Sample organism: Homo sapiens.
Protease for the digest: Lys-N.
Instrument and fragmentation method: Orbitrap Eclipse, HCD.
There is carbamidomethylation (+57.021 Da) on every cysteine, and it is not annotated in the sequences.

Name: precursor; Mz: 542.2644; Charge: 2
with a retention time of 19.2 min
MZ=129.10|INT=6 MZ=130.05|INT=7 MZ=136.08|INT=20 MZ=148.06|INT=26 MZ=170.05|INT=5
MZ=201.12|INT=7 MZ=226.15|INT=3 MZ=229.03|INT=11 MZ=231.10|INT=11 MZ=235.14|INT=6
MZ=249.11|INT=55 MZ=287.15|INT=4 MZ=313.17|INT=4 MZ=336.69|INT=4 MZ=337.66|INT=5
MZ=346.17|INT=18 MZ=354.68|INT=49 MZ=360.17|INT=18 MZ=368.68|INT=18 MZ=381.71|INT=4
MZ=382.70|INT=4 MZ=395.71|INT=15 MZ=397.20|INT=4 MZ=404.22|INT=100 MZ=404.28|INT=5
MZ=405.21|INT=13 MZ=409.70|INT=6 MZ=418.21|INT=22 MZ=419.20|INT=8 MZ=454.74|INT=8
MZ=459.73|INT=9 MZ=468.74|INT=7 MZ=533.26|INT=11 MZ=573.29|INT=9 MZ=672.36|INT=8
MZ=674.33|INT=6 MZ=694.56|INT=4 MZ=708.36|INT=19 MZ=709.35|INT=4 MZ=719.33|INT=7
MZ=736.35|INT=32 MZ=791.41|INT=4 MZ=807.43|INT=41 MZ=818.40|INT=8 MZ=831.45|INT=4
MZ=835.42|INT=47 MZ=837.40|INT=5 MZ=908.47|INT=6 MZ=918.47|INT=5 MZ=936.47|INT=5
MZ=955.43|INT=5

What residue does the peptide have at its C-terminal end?
Glutamate, E.

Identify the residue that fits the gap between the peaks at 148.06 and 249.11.
A gap of 101.05 fits threonine (T), residue mass 101.05.

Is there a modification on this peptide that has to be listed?
No, nothing to report.

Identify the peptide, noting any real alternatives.
- KRCQYVTE - secure

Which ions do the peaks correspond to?
y1 148.06, y2 249.11, y7 955.43, b4 573.29, b4^2 287.15, b5 736.35, b5^2 368.68, b6 835.42, b6^2 418.21, b7 936.47, b7^2 468.74, y1-H2O 130.05, y2-H2O 231.10, b5-NH3 719.33, b5-NH3^2 360.17, b6-NH3 818.40, b6-NH3^2 409.70, b7-H2O 918.47, b7-H2O^2 459.73, a5 708.36, a6 807.43, parent-H2O^2 533.26, int VT 201.12, imm Y 136.08

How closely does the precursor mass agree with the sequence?
m/z (calc) = 542.2662; error = -3.3 ppm.

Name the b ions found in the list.
b4, b5, b6 and b7.

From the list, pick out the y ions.
y1, y2 and y7.

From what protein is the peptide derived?
Fructose-bisphosphate aldolase C (ALDOC, P09972), residues 200 to 207 (other genes whose proteins hold it: 1).